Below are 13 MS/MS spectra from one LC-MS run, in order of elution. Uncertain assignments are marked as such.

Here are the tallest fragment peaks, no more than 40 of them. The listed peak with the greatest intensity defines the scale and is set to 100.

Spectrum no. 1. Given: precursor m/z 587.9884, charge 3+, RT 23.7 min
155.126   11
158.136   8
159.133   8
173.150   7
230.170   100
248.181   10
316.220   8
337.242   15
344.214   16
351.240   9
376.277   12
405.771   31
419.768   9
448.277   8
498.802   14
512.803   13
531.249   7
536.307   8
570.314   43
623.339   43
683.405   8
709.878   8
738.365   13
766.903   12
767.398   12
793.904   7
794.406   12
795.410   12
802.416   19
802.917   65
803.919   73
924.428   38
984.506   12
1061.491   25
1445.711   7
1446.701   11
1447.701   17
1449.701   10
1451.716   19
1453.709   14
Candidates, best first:
#1 (tmt)-NK(tmt)HGEDSC(cam)K(tmt) - 0.99
Source protein: Titin (Ttn, A2ASS6); Residues: 33557-33565
Peak annotations: y1+ 376.277; y2+ 536.307; y3+ 623.339; y4+ 738.365; y6+ 924.428; y7+ 1061.491; y7++ 531.249; y8++ 709.878; b1+ 344.214; b2++ 351.240; b3++ 419.768; b4++ 448.277; b5++ 512.803; b6++ 570.314; a1+ 316.220; tag ion 230.170

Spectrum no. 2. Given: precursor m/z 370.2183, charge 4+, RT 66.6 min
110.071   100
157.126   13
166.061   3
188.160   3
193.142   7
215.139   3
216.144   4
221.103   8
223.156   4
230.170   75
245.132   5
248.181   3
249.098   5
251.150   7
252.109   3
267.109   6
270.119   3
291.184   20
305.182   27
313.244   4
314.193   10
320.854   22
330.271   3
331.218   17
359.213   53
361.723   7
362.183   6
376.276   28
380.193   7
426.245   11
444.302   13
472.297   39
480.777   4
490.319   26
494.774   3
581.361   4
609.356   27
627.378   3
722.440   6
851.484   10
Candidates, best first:
#1 (tmt)-EIHLEHNK(tmt) - 0.99
Source protein: Asporin (Aspn, Q99MQ4); Residues: 286-293
Peak annotations: y1+ 376.276; y2+ 490.319; y3+ 627.378; y3++ 314.193; b1+ 359.213; b2+ 472.297; b3+ 609.356; b3++ 305.182; b4+ 722.440; b4++ 361.723; b5+ 851.484; b5++ 426.245; b6++ 494.774; a1+ 331.218; a2+ 444.302; a3+ 581.361; int IH-CO 223.156; int EH-H2O 249.098; int IH 251.150; int HN 252.109; int EH 267.109; int HLE-H2O 362.183; int HLE 380.193; imm(H) 110.071; tag ion 230.170

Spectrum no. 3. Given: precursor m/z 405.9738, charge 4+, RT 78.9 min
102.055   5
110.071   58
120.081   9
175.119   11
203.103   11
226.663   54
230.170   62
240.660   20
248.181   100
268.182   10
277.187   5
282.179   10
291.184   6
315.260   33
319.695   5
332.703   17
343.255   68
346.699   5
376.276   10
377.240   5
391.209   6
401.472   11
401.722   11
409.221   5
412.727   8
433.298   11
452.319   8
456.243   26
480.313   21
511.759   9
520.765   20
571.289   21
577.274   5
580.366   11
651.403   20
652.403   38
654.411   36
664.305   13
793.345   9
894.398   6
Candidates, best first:
#1 (tmt)-SYETMLSFGK(tmt) - 0.85
#2 something unlisted - 0.15
Source protein: Receptor expression-enhancing protein 4 (Reep4, Q8K072); Residues: 114-123
Peak annotations: y1+ 376.276; y2+ 433.298; y3+ 580.366; y8++ 571.289; y3-NH3++ 282.179; p-H2O++++ 401.472; p-NH3++++ 401.722; imm(E) 102.055; imm(F) 120.081; tag ion 230.170

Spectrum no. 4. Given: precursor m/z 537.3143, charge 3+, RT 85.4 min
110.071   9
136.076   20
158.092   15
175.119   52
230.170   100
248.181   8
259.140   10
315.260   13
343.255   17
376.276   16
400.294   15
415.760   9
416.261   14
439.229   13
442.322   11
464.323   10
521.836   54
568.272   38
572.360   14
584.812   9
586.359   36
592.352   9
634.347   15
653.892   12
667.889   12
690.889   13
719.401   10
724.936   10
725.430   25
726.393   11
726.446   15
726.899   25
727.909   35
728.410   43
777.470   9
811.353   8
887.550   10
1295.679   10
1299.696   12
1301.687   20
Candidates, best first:
#1 (tmt)-IVK(tmt)QDEYTR - 0.99
Source protein: Titin (Ttn, A2ASS6); Residues: 8204-8212
Peak annotations: y1+ 175.119; y3+ 439.229; y4+ 568.272; y6+ 811.353; y7++ 584.812; y8++ 634.347; b1+ 343.255; b2+ 442.322; b3++ 400.294; b4++ 464.323; b5++ 521.836; b6++ 586.359; b7++ 667.889; y1-NH3+ 158.092; y2-NH3+ 259.140; a1+ 315.260; imm(Y) 136.076; tag ion 230.170

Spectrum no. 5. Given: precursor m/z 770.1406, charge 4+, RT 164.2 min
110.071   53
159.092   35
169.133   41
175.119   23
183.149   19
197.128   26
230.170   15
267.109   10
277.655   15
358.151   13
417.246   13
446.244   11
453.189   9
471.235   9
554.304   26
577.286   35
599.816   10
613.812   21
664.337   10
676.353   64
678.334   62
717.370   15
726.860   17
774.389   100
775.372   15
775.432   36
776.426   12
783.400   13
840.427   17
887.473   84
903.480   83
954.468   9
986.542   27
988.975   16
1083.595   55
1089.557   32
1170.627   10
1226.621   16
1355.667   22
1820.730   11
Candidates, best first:
#1 (tmt)-ESMVVQWHEPINNGGSPVIGYHLER - 0.98
Source protein: Titin (Ttn, A2ASS6); Residues: 25226-25250
Peak annotations: y1+ 175.119; y3+ 417.246; y4+ 554.304; y4++ 277.655; y5+ 717.370; y6+ 774.389; y7+ 887.473; y8+ 986.542; y9+ 1083.595; y10+ 1170.627; b2+ 446.244; b3+ 577.286; b4+ 676.353; b6+ 903.480; b7+ 1089.557; b8+ 1226.621; b8++ 613.812; b9+ 1355.667; b9++ 678.334; b10++ 726.860; b11++ 783.400; b12++ 840.427; b15++ 954.468; b16-H2O++ 988.975; int PV-CO 169.133; int PV 197.128; int HE 267.109; int GYH 358.151; int WHE 453.189; int IGYH 471.235; imm(H) 110.071; imm(W) 159.092; tag ion 230.170

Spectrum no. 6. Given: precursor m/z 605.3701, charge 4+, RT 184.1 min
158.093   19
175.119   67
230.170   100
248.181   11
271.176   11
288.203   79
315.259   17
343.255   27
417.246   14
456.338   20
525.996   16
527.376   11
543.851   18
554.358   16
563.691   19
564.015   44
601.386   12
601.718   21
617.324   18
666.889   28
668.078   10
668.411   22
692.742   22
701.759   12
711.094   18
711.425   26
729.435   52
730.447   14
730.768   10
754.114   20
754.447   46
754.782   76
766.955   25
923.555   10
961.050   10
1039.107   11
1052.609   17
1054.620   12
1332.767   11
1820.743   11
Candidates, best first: unassigned

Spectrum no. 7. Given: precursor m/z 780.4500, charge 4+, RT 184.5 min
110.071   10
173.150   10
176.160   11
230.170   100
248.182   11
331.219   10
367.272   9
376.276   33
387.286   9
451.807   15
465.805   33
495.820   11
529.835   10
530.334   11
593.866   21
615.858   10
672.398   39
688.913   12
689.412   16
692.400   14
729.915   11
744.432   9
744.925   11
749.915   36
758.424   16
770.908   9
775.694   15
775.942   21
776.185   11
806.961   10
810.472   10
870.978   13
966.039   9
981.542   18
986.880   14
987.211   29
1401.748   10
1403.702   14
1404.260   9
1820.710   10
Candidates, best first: no reliable match

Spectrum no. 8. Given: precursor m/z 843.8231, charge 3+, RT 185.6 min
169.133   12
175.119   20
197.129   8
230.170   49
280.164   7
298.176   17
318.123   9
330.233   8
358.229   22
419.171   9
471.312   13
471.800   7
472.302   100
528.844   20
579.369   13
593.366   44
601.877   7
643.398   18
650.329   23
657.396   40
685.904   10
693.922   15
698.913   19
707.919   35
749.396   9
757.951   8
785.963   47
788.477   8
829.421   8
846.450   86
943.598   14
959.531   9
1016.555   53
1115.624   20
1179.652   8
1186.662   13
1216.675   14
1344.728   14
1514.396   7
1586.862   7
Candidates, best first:
#1 (tmt)-QLK(tmt)DIEQTVGLPVTLTC(cam)R - 0.99
Source protein: Titin (Ttn, A2ASS6); Residues: 7068-7085
Peak annotations: y1+ 175.119; y5+ 650.329; y6+ 749.396; y7+ 846.450; y8+ 959.531; y9+ 1016.555; y10+ 1115.624; y11+ 1216.675; y12+ 1344.728; y14+ 1586.862; b1+ 358.229; b2+ 471.312; b4+ 943.598; b4++ 472.302; b5++ 528.844; b6++ 593.366; b7++ 657.396; b8++ 707.919; b10++ 785.963; y2-NH3+ 318.123; y3-NH3+ 419.171; y7-NH3+ 829.421; b8-H2O++ 698.913; a1+ 330.233; int PV-CO 169.133; int PV 197.129; int PVT-H2O 280.164; int PVT 298.176; tag ion 230.170

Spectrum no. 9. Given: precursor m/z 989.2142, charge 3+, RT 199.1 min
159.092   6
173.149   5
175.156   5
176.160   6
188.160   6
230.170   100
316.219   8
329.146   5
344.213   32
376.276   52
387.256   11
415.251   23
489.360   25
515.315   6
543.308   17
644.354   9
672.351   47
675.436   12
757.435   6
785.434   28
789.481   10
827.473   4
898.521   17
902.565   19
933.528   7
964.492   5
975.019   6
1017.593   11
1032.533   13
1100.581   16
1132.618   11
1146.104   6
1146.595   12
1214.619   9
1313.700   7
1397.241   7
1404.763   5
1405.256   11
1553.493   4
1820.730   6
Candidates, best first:
#1 (tmt)-NAQEILSDNVYK(tmt)DDLNWLK(tmt) - 0.99
Source protein: Nebulin (Neb, A0A571BF58); Residues: 5313-5331
Peak annotations: y1+ 376.276; y2+ 489.360; y3+ 675.436; y4+ 789.481; y5+ 902.565; y6+ 1017.593; y7+ 1132.618; y11++ 933.528; b1+ 344.213; b2+ 415.251; b3+ 543.308; b4+ 672.351; b5+ 785.434; b6+ 898.521; b8+ 1100.581; b9+ 1214.619; b10+ 1313.700; b13++ 975.019; b14++ 1032.533; b16++ 1146.104; a1+ 316.219; a2+ 387.256; a3+ 515.315; a4+ 644.354; a5+ 757.435; int AQE 329.146; imm(W) 159.092; tag ion 230.170; b16++ iso1 1146.595

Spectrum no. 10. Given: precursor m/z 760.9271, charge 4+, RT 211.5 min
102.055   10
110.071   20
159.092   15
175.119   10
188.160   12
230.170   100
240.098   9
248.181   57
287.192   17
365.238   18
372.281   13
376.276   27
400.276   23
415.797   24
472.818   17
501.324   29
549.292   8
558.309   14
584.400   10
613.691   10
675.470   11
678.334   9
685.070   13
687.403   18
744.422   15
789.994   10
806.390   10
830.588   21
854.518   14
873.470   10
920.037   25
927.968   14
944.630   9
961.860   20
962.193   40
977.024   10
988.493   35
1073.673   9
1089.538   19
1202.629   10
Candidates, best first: unassigned

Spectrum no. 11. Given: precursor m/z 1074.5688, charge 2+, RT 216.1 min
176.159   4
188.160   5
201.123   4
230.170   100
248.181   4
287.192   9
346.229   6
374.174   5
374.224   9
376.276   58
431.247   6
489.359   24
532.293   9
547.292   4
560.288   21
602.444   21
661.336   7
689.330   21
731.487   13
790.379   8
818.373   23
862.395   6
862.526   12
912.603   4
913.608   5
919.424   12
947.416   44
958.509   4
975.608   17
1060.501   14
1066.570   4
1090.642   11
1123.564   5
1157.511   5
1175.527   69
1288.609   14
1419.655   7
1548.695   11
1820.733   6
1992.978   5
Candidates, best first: no peptide assigned

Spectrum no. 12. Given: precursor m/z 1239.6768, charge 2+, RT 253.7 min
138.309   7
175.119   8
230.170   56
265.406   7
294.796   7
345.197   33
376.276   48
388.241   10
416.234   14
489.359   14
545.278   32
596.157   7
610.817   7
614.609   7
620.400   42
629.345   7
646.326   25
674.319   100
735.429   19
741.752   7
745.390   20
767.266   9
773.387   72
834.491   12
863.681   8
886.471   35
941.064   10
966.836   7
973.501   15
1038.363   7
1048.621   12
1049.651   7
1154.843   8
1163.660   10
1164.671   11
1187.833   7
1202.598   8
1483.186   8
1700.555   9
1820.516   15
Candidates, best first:
#1 (tmt)-DAEEVISQTIDTIVDMIK(tmt) - 0.99
Source protein: Collagen alpha-1(VI) chain (Col6a1, Q04857); Residues: 222-239
Peak annotations: y1+ 376.276; y2+ 489.359; y3+ 620.400; y4+ 735.429; y5+ 834.491; y7+ 1048.621; y8+ 1163.660; b1+ 345.197; b2+ 416.234; b3+ 545.278; b4+ 674.319; b5+ 773.387; b6+ 886.471; b7+ 973.501; b9+ 1202.598; a2+ 388.241; a4+ 646.326; a5+ 745.390; tag ion 230.170; y8+ iso1 1164.671

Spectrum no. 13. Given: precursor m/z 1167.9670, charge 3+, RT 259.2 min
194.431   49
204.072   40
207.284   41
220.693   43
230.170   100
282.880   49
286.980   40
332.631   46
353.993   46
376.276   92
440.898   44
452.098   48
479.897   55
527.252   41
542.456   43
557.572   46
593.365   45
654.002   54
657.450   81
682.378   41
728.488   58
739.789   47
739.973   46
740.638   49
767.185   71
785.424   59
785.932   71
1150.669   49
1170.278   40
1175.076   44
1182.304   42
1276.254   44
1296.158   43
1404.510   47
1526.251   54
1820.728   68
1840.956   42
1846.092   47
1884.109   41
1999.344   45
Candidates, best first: unknown

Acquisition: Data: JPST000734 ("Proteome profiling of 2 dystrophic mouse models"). The sample was sourced from Mus musculus. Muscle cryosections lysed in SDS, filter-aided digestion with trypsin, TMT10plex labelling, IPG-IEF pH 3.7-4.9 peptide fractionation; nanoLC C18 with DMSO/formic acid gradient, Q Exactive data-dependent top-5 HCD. Experimental condition: strain: C57BL/6 background; material: tibialis anterior muscle; health: mixed: healthy and Duchenne muscular dystrophy models; time: 16 weeks of age; multiplexed genotypes: wild type, mdx, mdx52 (3 mice each). Protease used: trypsin. Acquisition details: instrument Q Exactive, fragmentation HCD.